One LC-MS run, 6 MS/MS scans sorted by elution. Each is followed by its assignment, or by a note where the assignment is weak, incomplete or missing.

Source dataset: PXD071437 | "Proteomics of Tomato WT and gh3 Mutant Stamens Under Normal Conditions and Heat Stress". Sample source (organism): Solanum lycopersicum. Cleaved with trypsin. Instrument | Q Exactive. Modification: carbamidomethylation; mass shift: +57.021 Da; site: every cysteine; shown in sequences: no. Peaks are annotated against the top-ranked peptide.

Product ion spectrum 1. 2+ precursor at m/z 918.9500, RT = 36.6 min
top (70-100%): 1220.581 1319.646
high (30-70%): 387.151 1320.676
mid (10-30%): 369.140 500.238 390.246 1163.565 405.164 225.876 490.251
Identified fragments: 390.246 -> y3 +SKR, 1163.565 -> y11, 1220.581 -> y12 +G, 1319.646 -> y13 +V, 405.164 -> b4, 387.151 -> b4-H2O, 500.238 -> b5-H2O
Assignment: DSTTIVGDGSTQDAVSKR (good)
Mass error: -0.4 ppm
Share of listed intensity explained: 79%

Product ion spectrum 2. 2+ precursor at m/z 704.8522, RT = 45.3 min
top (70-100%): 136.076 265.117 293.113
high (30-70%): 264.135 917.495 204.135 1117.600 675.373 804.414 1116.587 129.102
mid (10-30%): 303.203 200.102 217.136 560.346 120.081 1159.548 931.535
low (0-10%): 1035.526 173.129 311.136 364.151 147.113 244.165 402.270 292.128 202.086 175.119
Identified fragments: 147.113 -> y1 +K, 204.135 -> y2 +G, 303.203 -> y3 +V, 560.346 -> y6 +GSL, 675.373 -> y7 +D, 804.414 -> y8 +E, 917.495 -> y9 +L, 1116.587 -> y11 +AQ, 293.113 -> b2 +YE, 364.151 -> b3 +A, 129.102 -> y1-H2O, 265.117 -> a2, 200.102 -> AQ internal, 136.076 -> immonium Y, 1117.600 -> y11 isotope
Assignment: YEAQLEDGSLVGK (firm)
Mass error: +1.2 ppm
Share of listed intensity explained: 79%

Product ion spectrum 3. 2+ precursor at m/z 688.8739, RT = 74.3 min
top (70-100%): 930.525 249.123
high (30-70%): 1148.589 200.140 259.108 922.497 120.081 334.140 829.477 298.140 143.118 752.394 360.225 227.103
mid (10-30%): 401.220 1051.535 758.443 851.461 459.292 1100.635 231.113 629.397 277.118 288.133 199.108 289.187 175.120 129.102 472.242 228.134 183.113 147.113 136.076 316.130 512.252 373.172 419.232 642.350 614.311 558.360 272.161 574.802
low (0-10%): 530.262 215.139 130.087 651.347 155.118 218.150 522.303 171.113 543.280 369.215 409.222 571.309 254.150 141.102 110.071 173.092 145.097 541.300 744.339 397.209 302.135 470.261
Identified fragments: 147.113 -> y1 +K, 218.150 -> y2 +A, 289.187 -> y3 +A, 360.225 -> y4 +A, 459.292 -> y5 +V, 558.360 -> y6 +V, 629.397 -> y7 +A, 758.443 -> y8 +E, 829.477 -> y9 +A, 930.525 -> y10 +T, 522.303 -> y11++ +I, 1100.635 -> y12 +G, 277.118 -> b2 +EF, 334.140 -> b3 +G, 129.102 -> y1-H2O, 130.087 -> y1-NH3, 200.140 -> y2-H2O, 272.161 -> y3-NH3, 259.108 -> b2-H2O, 316.130 -> b3-H2O, 530.262 -> b5-H2O, 249.123 -> a2, 143.118 -> GI-CO internal, 145.097 -> TA-CO internal, 171.113 -> GI internal, 173.092 -> TA internal, 215.139 -> IT internal, 302.135 -> TAE internal, 373.172 -> TAEA internal, 419.232 -> FGIT internal, 120.081 -> immonium F
Assignment: EFGITAEAVVAAAK (firm)
Mass error: -1.1 ppm
Share of listed intensity explained: 58%

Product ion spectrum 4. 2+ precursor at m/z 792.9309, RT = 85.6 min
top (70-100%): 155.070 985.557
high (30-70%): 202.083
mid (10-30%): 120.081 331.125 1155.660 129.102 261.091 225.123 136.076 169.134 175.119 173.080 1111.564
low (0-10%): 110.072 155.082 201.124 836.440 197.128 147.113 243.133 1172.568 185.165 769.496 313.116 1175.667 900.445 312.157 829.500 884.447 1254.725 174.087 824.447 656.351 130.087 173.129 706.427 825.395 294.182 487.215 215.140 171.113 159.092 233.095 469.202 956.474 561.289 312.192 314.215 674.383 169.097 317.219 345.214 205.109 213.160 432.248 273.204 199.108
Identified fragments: 147.113 -> y1 +K, 317.219 -> y3 +GI, 432.248 -> y4 +D, 561.289 -> y5 +E, 985.557 -> y9, 1155.660 -> y11 +GI, 1254.725 -> y12 +V, 202.083 -> b2 +NS, 331.125 -> b3 +E, 487.215 -> b5 +VG, 129.102 -> y1-H2O, 130.087 -> y1-NH3, 313.116 -> b3-H2O, 469.202 -> b5-H2O, 174.087 -> a2, 294.182 -> IPT-H2O internal, 312.192 -> IPT internal
Assignment: NSEVGIPTLLEDGIK (firm)
Mass error: +4.2 ppm
Share of listed intensity explained: 38%

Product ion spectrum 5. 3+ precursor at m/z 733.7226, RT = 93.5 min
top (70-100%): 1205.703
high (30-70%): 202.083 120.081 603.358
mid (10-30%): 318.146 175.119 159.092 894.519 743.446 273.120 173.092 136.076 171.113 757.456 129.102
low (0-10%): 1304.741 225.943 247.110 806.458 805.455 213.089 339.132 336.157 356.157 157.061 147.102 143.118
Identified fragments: 175.119 -> y1 +R, 757.456 -> y6, 894.519 -> y7 +H, 1205.703 -> y10 +PTI, 603.358 -> y10++, 202.083 -> b2 +SN, 273.120 -> b3 +A, 356.157 -> b4-H2O, 143.118 -> AV-CO internal, 171.113 -> AV internal, 173.092 -> AT internal, 318.146 -> YTA-H2O internal, 336.157 -> YTA internal, 136.076 -> immonium Y, 159.092 -> immonium W
Assignment: SNATWYTAVPTIHQILLDR (good)
Mass error: -1.1 ppm
Share of listed intensity explained: 72%

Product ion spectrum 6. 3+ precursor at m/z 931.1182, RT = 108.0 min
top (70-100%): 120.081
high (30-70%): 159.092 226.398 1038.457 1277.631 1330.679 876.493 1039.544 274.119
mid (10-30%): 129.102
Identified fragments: 876.493 -> y7, 1039.544 -> y8 +Y, 1330.679 -> y11 +GSF, 1038.457 -> b8, 120.081 -> immonium F
Assignment: FSQMFHLM[+15.9949]PTPQGSFYVLNDIFR (speculative); FSQM[+15.9949]FHLMPTPQGSFYVLNDIFR (speculative)